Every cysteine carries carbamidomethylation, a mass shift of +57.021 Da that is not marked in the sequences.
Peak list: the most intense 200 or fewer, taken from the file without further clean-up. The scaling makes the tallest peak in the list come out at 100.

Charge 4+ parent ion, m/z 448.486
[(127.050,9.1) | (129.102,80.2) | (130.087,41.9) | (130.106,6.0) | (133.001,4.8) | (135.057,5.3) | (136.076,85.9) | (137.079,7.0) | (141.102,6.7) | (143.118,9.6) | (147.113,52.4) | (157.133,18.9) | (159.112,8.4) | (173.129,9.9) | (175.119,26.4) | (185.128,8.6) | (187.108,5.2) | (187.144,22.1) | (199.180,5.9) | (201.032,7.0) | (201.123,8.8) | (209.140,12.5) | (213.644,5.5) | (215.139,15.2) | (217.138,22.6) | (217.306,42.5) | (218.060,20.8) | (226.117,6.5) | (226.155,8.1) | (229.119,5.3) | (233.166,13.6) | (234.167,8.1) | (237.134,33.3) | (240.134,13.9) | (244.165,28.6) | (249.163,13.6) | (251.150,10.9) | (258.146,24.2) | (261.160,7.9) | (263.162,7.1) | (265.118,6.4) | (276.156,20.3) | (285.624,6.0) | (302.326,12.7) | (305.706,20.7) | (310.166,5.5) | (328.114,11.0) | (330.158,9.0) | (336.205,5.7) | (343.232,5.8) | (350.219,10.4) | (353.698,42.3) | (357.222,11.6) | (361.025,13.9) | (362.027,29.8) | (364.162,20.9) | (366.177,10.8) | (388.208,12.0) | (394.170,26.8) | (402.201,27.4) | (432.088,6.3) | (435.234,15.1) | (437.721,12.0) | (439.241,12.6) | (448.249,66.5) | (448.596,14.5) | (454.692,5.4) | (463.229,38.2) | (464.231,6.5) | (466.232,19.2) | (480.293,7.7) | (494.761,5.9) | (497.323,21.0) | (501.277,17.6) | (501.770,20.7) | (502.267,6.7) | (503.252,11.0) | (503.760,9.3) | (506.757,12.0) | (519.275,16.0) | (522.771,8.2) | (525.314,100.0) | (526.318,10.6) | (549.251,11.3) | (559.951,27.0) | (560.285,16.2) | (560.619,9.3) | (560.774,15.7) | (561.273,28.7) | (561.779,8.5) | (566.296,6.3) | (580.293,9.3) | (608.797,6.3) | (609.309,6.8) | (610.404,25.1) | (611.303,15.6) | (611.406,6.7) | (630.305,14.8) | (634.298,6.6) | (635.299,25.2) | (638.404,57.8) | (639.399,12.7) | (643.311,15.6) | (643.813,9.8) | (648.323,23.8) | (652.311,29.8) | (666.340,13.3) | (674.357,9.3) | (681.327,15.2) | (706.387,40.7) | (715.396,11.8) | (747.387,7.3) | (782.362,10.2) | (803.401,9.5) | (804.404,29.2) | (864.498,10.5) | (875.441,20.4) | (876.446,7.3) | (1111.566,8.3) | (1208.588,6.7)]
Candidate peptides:
1. IGCIHVVHAGVEGSVEK 0.50
2. IGCLHVVHAGVEGSVEK 0.50
I/L variants: identical fragment masses.
Neutral mass: 1789.915 Da
What each peak is under the best match: y1-H2O = 129.102 | y1-NH3 = 130.087 | y1-H2O+i = 130.106 | a2 = 143.118 | y1 = 147.113 | y2-H2O = 258.146 | y2 = 276.156 | y5-H2O = 501.277 | y10²⁺ = 506.757 | y5 = 519.275 | b10²⁺ = 522.771 | y16³⁺ = 559.951 | y16³⁺+i = 560.285 | y16³⁺+2i = 560.619 | y6-H2O = 630.305 | y6 = 648.323 | y13²⁺ = 674.357 | y7 = 747.387 | y8 = 804.404 | y9 = 875.441 | y9+i = 876.446 | y11 = 1111.566
Looks chimeric with: SLRPALPEHVPK (3+, m/z 448.60): b2 = 201.123 | y2 = 244.165 | y3 = 343.232 | b3 = 357.222 | y4 = 480.293 | b5 = 525.314 | y6 = 706.387 | b8 = 864.498

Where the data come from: Sample from Giardia duodenalis assemblage B. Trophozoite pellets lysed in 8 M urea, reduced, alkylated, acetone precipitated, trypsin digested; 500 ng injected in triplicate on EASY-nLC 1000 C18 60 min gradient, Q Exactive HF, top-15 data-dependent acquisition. Recorded for this sample: strain: WBC6; material: trophozoites; genotype: wild type (untransfected); medium: modified TYI-S-33. Digestion protease: trypsin. Tandem mass spectra were obtained on Q Exactive HF by means of HCD fragmentation.